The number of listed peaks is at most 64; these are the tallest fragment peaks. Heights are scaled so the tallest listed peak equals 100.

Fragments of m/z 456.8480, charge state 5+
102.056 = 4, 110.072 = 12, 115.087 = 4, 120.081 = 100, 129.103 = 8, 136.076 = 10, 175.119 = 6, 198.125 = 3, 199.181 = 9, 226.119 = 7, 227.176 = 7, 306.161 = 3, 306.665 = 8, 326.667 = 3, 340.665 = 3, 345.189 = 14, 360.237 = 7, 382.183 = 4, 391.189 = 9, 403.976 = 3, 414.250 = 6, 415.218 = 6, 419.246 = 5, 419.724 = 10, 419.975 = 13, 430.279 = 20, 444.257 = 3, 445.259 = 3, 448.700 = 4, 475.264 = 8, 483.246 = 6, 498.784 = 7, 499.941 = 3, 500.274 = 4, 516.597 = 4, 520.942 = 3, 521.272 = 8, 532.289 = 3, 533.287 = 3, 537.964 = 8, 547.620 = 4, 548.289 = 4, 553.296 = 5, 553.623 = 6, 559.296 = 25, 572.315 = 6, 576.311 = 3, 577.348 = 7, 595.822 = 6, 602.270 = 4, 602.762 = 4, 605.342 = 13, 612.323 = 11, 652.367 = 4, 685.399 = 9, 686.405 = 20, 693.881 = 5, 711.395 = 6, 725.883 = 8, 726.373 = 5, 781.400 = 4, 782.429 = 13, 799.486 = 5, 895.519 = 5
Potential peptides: {"RSTIFPQM[Oxidation]IGHTLAVHDGRK": "50%", "RSTIFPQM[Oxidation]IGHTIAVHDGRK": "50%"}
Interpreted peaks under the best match:
102.056 = 4 [?], 110.072 = 12 [imm. H], 115.087 = 4 [?], 120.081 = 100 [imm. F], 129.103 = 8 [y1-18], 136.076 = 10 [?], 175.119 = 6 [?], 198.125 = 3 [int. PQ-28], 199.181 = 9 [?], 226.119 = 7 [int. PQ], 227.176 = 7 [?], 306.161 = 3 [?], 306.665 = 8 [y5^2], 326.667 = 3 [?], 340.665 = 3 [?], 345.189 = 14 [b3], 360.237 = 7 [y3], 382.183 = 4 [?], 391.189 = 9 [?], 403.976 = 3 [?], 414.250 = 6 [?], 415.218 = 6 [?], 419.246 = 5 [?], 419.724 = 10 [?], 419.975 = 13 [?], 430.279 = 20 [?], 444.257 = 3 [?], 445.259 = 3 [?], 448.700 = 4 [?], 475.264 = 8 [y4], 483.246 = 6 [?], 498.784 = 7 [y9^2], 499.941 = 3 [?], 500.274 = 4 [?], 516.597 = 4 [?], 520.942 = 3 [?], 521.272 = 8 [?], 532.289 = 3 [?], 533.287 = 3 [?], 537.964 = 8 [?], 547.620 = 4 [?], 548.289 = 4 [?], 553.296 = 5 [?], 553.623 = 6 [?], 559.296 = 25 [y15^3], 572.315 = 6 [?], 576.311 = 3 [?], 577.348 = 7 [a5], 595.822 = 6 [y11^2], 602.270 = 4 [?], 602.762 = 4 [?], 605.342 = 13 [b5], 612.323 = 11 [y5], 652.367 = 4 [y12^2], 685.399 = 9 [?], 686.405 = 20 [?], 693.881 = 5 [y13-64^2], 711.395 = 6 [y6], 725.883 = 8 [y13^2], 726.373 = 5 [?], 781.400 = 4 [y14-17^2], 782.429 = 13 [y7], 799.486 = 5 [?], 895.519 = 5 [y8]

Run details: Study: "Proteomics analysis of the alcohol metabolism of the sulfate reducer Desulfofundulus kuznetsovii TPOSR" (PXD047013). The analysed material came from Desulfofundulus sp. TPOSR. Conditions of this sample: strain: TPOSR (DSM 110707); genome: GCF_011393055.1; material: cells; treatment: lactate (20 mM) as electron donor; time: mid-exponential phase. Enzymatic digestion was performed using trypsin. Acquired on Orbitrap Exploris 480 with HCD.